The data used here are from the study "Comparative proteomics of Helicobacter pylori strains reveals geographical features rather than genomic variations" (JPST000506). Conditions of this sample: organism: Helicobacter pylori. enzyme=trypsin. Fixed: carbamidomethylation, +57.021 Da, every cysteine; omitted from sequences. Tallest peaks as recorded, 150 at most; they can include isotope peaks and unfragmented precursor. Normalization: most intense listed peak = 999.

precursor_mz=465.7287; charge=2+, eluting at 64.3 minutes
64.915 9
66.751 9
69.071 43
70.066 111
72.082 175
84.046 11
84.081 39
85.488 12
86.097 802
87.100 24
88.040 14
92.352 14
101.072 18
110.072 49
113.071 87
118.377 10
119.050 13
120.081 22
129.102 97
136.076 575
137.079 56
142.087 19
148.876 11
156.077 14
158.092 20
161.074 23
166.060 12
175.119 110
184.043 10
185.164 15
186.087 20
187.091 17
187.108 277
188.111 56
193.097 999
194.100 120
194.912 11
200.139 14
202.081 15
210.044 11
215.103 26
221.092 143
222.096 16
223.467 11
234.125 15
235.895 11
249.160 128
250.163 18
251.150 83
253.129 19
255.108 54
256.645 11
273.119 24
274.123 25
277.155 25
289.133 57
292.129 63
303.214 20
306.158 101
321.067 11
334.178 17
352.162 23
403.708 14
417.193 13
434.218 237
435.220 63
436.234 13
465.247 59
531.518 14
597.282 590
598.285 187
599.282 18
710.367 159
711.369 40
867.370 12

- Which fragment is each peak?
  84.046 [Imm-Q-17] | 86.097 [Imm-L/I] | 87.100 [Imm-L/I 13C] | 101.072 [Imm-Q] | 136.076 [Imm-Y] | 137.079 [Imm-Y 13C] | 158.092 [y1-17] | 175.119 [y1] | 193.097 [a2] | 194.100 [a2 13C] | 221.092 [b2] | 222.096 [b2 13C] | 249.160 [YI-28 internal] | 250.163 [YI-28 internal 13C] | 277.155 [YI internal] | 289.133 [y2-17] | 292.129 [YQ internal] | 306.158 [y2] | 334.178 [b3] | 417.193 [y3-17] | 434.218 [y3] | 435.220 [y3 13C] | 597.282 [y4] | 598.285 [y4 13C] | 710.367 [y5] | 711.369 [y5 13C]

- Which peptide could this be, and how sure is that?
  GYIYQMR, 0.99

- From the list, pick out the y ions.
  y1, y2, y3, y4 and y5.

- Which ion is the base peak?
  The ion a2 accounts for m/z 193.097: the first 2 residues (GY), charge 1+, minus CO.

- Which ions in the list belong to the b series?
  b2 and b3.

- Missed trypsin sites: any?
  No missed cleavages.